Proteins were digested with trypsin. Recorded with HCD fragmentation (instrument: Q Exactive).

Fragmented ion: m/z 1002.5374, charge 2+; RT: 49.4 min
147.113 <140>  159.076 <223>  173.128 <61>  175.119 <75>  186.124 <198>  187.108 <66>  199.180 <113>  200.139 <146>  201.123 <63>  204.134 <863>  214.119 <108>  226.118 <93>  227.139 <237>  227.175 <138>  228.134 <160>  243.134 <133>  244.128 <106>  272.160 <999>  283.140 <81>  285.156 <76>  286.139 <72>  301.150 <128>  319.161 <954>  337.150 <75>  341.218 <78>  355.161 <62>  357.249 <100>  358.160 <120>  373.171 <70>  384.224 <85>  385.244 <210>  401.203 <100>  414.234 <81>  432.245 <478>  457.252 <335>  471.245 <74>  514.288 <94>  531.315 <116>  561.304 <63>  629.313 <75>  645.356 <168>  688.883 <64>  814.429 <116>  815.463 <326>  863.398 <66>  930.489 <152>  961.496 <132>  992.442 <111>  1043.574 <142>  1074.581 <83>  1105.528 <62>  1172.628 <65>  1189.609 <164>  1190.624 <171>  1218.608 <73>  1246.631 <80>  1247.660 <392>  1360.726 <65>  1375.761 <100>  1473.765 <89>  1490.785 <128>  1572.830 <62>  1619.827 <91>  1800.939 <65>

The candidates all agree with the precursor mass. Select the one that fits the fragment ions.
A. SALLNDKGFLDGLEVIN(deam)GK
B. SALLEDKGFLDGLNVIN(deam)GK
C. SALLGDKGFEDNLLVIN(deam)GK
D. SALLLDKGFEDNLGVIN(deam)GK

Option B.

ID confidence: 99%
Fragment assignments:
147.113 y(1)+
159.076 b(2)+
186.124 y(2)-H2O+
187.108 y(2)-NH3+
199.180 int(LL-CO)
200.139 int(LN-CO)
204.134 y(2)+
214.119 int(NV)
227.175 int(LL)
228.134 int(LN)
243.134 int(LE)
244.128 int(DK)
272.160 b(3)+
285.156 int(GLN)
286.139 int(LDG)
301.150 y(3)-H2O+
319.161 y(3)+
355.161 int(EDK-H2O)
357.249 a(4)+
358.160 int(LED)
373.171 int(EDK)
384.224 int(GLNV)
385.244 b(4)+
414.234 y(4)-H2O+
432.245 y(4)+
471.245 int(LLED)
514.288 b(5)+
531.315 y(5)+
629.313 b(6)+
645.356 y(6)+
814.429 b(8)+
815.463 y(8)+
930.489 y(9)+
961.496 b(9)+
1043.574 y(10)+
1074.581 b(10)+
1172.628 y(11)-H2O+
1189.609 b(11)+
1246.631 b(12)+
1247.660 y(12)+
1375.761 y(13)+
1473.765 b(14)+
1490.785 y(14)+
1572.830 b(15)+
1619.827 y(15)+
1800.939 b(17)+